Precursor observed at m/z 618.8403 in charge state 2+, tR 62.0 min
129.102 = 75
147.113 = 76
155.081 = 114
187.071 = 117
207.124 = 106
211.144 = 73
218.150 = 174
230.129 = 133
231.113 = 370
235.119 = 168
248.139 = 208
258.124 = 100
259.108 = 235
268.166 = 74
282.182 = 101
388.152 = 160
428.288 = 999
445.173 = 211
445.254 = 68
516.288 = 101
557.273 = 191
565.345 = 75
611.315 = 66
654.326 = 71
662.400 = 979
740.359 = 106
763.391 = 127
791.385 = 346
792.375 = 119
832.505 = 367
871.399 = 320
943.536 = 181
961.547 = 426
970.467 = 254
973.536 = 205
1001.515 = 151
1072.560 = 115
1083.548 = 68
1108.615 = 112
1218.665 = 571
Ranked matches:
  QFEGLPHPLAK [high]
Precursor mass error: -0.2 ppm | Backbone bonds with an ion: 8 of 10 | Protein match: Uncharacterized protein (g.14810, A0A1B6EMM2) | Termini: one end was not made by the enzyme | Residues whose order the peaks leave open: G4-L5, P8-L9
Fragment assignments:
129.102 = 75 y1-H2O
147.113 = 76 y1
155.081 = 114 ?
187.071 = 117 EG internal
207.124 = 106 PH-CO internal
211.144 = 73 LP internal
218.150 = 174 y2
230.129 = 133 ?
231.113 = 370 ?
235.119 = 168 PH internal
248.139 = 208 a2
258.124 = 100 b2-H2O
259.108 = 235 b2-NH3
268.166 = 74 GLP internal
282.182 = 101 PLA internal
388.152 = 160 b3-NH3
428.288 = 999 y4
445.173 = 211 b4-NH3
445.254 = 68 LPHP internal
516.288 = 101 ?
557.273 = 191 b5-H2O
565.345 = 75 y5
611.315 = 66 ?
654.326 = 71 b6-H2O
662.400 = 979 y6
740.359 = 106 ?
763.391 = 127 ?
791.385 = 346 b7-H2O
792.375 = 119 b7-NH3
832.505 = 367 y8
871.399 = 320 ?
943.536 = 181 y9-H2O
961.547 = 426 y9
970.467 = 254 ?
973.536 = 205 ?
1001.515 = 151 b9-H2O
1072.560 = 115 b10-H2O
1083.548 = 68 ?
1108.615 = 112 y10
1218.665 = 571 ?

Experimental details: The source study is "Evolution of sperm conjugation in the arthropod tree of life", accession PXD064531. The proteins had been digested by trypsin. The instrument used was Orbitrap Fusion Lumos.